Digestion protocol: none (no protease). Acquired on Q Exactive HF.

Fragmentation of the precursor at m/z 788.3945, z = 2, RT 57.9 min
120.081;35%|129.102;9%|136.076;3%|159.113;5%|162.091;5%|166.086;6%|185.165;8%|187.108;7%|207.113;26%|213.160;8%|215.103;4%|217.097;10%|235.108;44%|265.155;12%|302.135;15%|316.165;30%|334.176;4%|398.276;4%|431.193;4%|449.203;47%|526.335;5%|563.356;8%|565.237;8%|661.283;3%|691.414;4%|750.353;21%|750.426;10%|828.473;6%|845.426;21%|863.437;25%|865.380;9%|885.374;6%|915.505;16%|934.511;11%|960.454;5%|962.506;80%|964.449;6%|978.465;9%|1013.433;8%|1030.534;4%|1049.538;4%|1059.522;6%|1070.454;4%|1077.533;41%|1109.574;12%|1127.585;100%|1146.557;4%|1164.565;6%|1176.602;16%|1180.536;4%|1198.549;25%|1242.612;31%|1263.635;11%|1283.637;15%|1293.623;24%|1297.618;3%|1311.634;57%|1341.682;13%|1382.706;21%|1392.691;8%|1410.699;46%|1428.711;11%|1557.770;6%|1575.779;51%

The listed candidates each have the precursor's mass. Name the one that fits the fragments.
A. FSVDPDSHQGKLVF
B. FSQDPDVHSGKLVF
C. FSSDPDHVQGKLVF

Answer A: FSVDPDSHQGKLVF. Matched b and y ions by option: 21 for A, 11 for B and 13 for C.

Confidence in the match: confident, 99%
Peak assignments: 1127.585: y10; 1311.634: b12; 1575.779: parent; 449.203: b4; 1410.699: b13; 235.108: b2; 120.081: immonium F; 1242.612: y11; 316.165: b3-H2O; 207.113: a2; 1198.549: b11; 1293.623: b12-H2O; 1382.706: a13; 915.505: y8; 1283.637: a12; 302.135: internal SVD; 1341.682: y12; 265.155: y2; 1109.574: y10-H2O; 1428.711: y13; 217.097: b2-H2O; 213.160: internal LV; 1013.433: b9; 1392.691: b13-H2O; 185.165: internal LV-CO; 565.237: internal PDSHQ; 563.356: y5; 187.108: internal SV; 166.086: y1; 885.374: b8; 828.473: y7; 159.113: internal SV-CO; 691.414: y6; 334.176: b3; 215.103: internal VD; 398.276: internal GKLV; 431.193: b4-H2O; 1180.536: b11-H2O; 1030.534: y9; 1070.454: b10; 661.283: b6